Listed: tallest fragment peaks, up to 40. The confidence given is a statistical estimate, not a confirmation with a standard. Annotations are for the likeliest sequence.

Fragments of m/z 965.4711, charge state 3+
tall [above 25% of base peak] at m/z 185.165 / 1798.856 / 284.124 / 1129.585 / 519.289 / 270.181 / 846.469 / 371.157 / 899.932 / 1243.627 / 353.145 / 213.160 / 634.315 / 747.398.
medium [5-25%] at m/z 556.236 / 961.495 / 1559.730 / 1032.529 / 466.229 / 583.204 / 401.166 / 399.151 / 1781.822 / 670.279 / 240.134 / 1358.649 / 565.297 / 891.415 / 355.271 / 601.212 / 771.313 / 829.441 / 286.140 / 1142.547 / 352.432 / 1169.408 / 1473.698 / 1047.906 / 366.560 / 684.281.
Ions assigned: 519.29 (y4), 634.32 (y5 +D), 747.40 (y6 +L), 846.47 (y7 +V), 961.50 (y8 +D), 1032.53 (y9 +A), 1129.59 (y10 +P), 565.30 (y10^2), 1243.63 (y11 +N), 1358.65 (y12 +D), 1559.73 (y14 +SN), 1798.86 (y17 +PAA), 899.93 (y17^2), 213.16 (b2 +VI), 270.18 (b3 +G), 829.44 (y7-17), 1781.82 (y17-17), 891.42 (y17-17^2), 185.17 (a2), 240.13 (PAA internal), 284.12 (DPA internal), 286.14 (GID internal), 371.16 (PADS internal), 399.15 (DDPA internal), 401.17 (GIDD internal), 556.24 (PAASND internal)
Proposed sequence: VIGIDDPADSIPAASNDNPADVLDSKER
P(correct): 90%
PTMs: none | Formula: C121H196N34O48 | Error: -0.9 ppm | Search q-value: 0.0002 | Protein match: RNA polymerase sigma factor (CT0278, Q8KFP4) | Taxon: Chlorobaculum tepidum | Measured neutral mass: 2893.391 Da

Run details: Sample: Chlorobaculum tepidum TLS. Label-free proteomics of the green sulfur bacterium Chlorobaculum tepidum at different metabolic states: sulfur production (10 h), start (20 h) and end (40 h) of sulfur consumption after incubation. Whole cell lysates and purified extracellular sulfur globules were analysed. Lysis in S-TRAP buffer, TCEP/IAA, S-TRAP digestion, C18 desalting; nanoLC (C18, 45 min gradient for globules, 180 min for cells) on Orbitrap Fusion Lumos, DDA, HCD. Sample details: material: extracellular sulfur globules; time: 20 hours post incubation. The peptides result from digestion with trypsin. The technique used to fragment the peptides was HCD.